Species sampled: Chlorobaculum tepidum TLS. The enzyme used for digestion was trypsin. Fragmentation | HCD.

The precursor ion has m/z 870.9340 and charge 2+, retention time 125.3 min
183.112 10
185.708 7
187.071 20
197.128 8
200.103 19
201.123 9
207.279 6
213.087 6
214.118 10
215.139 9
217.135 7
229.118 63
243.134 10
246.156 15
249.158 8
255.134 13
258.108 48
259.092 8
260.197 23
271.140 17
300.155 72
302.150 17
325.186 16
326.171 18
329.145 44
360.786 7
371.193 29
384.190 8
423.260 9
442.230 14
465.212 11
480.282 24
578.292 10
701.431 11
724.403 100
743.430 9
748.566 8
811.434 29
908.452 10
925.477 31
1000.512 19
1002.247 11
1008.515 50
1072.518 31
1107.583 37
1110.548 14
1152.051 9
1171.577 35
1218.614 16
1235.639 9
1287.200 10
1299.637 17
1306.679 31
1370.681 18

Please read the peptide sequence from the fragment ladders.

Given a precursor m/z of 870.9340 and a charge of 2+, the neutral mass equals 1739.853 Da.

y ladder, starting at 19.018 for water plus a proton, read from the C-terminus:
y2 260.197: +241.179 = a gap (could be K + L/I, in either order)
y3 423.260: +163.063 = Y
y4 480.282: +57.022 = G
y6 724.403: +244.121 = a gap (could be F + P, or L/I + M, in either order)
y7 811.434: +87.031 = S
y8 925.477: +114.043 = N
y9 1072.518: +147.041 = M(+15.99)
y10 1171.577: +99.059 = V
y11 1299.637: +128.060 = Q
y12 1370.681: +71.044 = A
Final y -> MH+: 370.18 = residues left unassigned

b ladder, read from the N-terminal end, beginning with a proton (1.007):
b2 229.118: +228.111 = a gap (could be D + L/I, or E + V, or M + P, in either order)
b3 300.155: +71.037 = A
b4 371.193: +71.038 = A
b5 442.230: +71.037 = A

From these steps alone: [228.111 Da]AAAQVM(ox)NS[244.121 Da]GY[241.179 Da].

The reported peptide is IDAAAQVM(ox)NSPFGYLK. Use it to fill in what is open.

228.111 = ID (calculated 228.111)
244.121 = PF (calculated 244.121)
241.179 = LK (calculated 241.179)
Total: 1739.855 Da calculated, 1739.853 Da from the precursor.

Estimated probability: 99%
What each peak is: 724.40 y6, 300.16 b3, 229.12 b2, 1008.52 y9-CH4SO, 258.11 int DAA, 329.15 int DAAA, 1107.58 y10-CH4SO, 1171.58 y10, 1072.52 y9, 925.48 y8, 1306.68 y12-CH4SO, 811.43 y7, 371.19 b4, 480.28 y4, 260.20 y2, 187.07 int DA, 200.10 int AQ, 1370.68 y12, 1299.64 y11, 271.14 int AAQ, 302.15 int PFG, 442.23 b5, 465.21 int PFGY, 908.45 y8-NH3, 214.12 int AAA, 1235.64 y11-CH4SO, 201.12 a2, 423.26 y3